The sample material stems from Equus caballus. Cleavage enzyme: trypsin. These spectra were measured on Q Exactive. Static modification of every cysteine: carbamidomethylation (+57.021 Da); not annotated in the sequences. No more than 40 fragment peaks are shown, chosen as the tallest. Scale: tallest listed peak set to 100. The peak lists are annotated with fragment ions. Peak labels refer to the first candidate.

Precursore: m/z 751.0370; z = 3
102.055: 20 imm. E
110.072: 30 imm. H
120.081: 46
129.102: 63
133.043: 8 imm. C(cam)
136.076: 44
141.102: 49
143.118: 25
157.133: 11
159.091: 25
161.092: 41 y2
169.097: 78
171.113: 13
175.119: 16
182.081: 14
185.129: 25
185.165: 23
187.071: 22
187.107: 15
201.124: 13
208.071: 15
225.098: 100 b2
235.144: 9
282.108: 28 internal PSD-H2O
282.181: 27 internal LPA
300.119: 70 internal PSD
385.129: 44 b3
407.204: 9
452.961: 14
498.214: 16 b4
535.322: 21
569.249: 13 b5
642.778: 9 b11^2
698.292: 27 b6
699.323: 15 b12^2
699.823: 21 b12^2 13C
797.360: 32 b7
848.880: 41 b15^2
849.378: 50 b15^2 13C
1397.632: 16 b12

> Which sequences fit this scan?
- SHCIAEVKEDDLPSDLPALAA (confidence 0.99)

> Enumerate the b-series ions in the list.
b2, b3, b4, b5, b6, b7, b11, b12 and b15.

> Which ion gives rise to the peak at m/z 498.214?
The peak at m/z 498.214 comes from b4, that is, the first 4 residues (SHCI), charge 1+.